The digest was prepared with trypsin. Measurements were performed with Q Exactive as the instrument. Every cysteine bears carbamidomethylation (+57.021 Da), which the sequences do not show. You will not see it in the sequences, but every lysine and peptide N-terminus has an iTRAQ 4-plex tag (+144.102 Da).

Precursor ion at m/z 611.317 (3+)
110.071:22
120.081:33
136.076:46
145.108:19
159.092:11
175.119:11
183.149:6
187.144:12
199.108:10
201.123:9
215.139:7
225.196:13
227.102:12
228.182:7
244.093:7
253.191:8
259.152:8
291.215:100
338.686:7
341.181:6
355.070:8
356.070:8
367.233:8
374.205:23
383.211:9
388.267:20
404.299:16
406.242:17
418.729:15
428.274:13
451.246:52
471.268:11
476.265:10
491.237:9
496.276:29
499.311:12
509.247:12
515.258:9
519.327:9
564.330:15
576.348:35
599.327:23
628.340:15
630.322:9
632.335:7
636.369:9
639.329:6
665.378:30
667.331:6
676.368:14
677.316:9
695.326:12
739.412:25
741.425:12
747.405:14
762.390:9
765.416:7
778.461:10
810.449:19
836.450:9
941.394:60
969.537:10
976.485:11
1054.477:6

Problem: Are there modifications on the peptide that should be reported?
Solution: No modification to report.

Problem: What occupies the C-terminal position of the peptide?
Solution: Residue: lysine (K).

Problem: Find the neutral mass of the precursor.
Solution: M = (m/z − 1.00728) × 3 = 1830.929 Da.

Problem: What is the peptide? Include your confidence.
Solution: NYSWMDIITICK
Assignment confidence: firm

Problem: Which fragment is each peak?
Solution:
136.076: imm Y
145.108: whole tag
159.092: imm W
259.152: b1+
291.215: y1+
451.246: y2+
491.237: b3-H2O+
509.247: b3+
564.330: y3+
665.378: y4+
667.331: a4+
677.316: b4-H2O+
695.326: b4+
778.461: y5+
941.394: b6+
1054.477: b7+

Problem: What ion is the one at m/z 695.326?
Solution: The m/z 695.326 peak is b4+, meaning the first 4 residues (NYSW), charge 1+.

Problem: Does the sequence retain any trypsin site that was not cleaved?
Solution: Zero.

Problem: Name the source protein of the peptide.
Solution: Acireductone dioxygenase (Adi1, Q99JT9), residues 60 to 71.

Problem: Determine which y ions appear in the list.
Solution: y1, y2, y3, y4 and y5.